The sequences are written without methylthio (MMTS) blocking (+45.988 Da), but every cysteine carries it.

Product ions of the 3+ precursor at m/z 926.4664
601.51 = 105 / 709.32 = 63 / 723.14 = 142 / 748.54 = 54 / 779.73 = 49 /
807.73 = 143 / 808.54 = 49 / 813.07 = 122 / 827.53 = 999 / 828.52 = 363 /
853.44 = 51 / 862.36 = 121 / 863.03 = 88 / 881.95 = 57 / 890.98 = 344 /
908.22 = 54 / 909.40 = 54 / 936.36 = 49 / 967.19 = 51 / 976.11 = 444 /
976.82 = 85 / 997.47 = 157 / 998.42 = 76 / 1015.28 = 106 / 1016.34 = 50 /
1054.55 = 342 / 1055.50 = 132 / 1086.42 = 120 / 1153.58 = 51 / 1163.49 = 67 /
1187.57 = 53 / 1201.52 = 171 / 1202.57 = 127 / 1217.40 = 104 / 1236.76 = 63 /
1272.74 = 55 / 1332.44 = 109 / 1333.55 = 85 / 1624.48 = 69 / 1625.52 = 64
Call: VDIDENTDLAMDYEVGAVPVLLVMR (highly likely)
Modified residues: none
Molecular formula: C121H197N29O41S2
Monoisotopic mass: 2776.3663 Da
Share of listed intensity explained: 75%
Cleavages seen: 9 of 24
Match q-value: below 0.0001
Protein match: Thioredoxin domain-containing protein (BEMITA_LOCUS9605, A0A9P0AHP4)
Location: 86-110
Observed mass: 2776.377 Da
Stretches of unproven order: V1-L9, Y13-E14, A17-V18, P19-V23, M24-R25
Annotated peaks: 723.14 y13(2+), 813.07 b14(2+), 827.53 y7, 828.52 y7 M+1, 853.44 b15-H2O(2+), 862.36 b15(2+), 890.98 b16(2+), 976.11 b18(2+), 997.47 y9, 998.42 y9 M+1, 1015.28 b9, 1016.34 b9 M+1, 1054.55 y10, 1055.50 y10 M+1, 1086.42 b10, 1153.58 y11, 1217.40 b11, 1236.76 b23(2+), 1332.44 b12, 1333.55 b12 M+1, 1624.48 b14, 1625.52 b14 M+1

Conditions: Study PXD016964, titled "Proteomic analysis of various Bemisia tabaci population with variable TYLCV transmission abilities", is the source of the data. The sample was sourced from Bemisia tabaci. Conditions of this sample: material: whole adult insects; medium: cotton seedlings. Protease for the digest: trypsin. The mass spectrometer used for acquisition was LTQ Orbitrap Velos. Low-resolution MS/MS; allow 0.5 m/z on fragment masses.